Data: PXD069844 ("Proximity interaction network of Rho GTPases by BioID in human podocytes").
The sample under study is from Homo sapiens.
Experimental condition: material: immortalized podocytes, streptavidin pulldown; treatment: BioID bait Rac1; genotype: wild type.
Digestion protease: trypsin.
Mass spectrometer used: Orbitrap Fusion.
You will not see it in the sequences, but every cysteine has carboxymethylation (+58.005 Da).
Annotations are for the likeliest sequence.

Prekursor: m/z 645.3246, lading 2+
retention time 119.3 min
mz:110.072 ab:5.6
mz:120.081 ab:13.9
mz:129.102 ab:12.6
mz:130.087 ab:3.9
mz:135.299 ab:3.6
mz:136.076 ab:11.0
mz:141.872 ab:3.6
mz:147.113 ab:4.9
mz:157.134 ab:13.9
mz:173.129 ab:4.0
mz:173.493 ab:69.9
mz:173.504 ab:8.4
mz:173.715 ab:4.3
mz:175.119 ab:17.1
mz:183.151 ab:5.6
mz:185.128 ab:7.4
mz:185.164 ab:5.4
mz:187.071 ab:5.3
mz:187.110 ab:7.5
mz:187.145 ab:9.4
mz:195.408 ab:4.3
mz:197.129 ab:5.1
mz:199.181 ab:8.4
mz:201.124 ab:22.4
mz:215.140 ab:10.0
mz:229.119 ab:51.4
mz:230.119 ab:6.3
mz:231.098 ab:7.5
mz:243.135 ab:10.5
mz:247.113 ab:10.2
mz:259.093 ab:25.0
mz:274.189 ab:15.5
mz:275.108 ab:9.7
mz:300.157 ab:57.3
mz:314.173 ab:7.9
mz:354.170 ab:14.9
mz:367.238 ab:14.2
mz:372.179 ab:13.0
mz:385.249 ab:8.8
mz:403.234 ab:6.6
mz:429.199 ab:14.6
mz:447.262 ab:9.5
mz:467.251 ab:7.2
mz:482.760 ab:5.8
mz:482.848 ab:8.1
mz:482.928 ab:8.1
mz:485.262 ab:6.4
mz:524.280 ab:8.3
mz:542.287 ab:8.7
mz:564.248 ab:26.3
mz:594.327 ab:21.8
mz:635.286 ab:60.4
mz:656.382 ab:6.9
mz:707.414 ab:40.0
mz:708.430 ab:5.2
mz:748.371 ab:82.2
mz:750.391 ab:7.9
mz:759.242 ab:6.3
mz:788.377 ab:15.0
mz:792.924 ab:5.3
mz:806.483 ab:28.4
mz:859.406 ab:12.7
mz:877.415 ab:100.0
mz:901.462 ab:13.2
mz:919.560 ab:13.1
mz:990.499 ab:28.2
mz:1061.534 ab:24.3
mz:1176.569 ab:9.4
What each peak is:
157.134 int. AL-CO
175.119 y1
185.128 int. AL
187.071 int. DA
201.124 a2
215.140 int. LE-CO
229.119 b2
243.135 int. LE
274.189 y2
300.157 b3
314.173 int. ALE
403.234 y3
429.199 int. DALE
524.280 b5-H2O
542.287 b5
564.248 y4
635.286 y5
748.371 y6
859.406 y7-H2O
877.415 y7
990.499 y8
1061.534 y9
1176.569 y10
Likeliest peptide: LDALEIACEVR [99%]
Modified residues: only the fixed ones
Molecular formula: C54H92N14O20S
Bond coverage: 10 of 10
Protein: Coiled-coil and C2 domain-containing protein 1A (CC2D1A, Q6P1N0)
Protein positions: 758-768
Neutral mass: 1288.635 Da
Residues the ladder does not order: none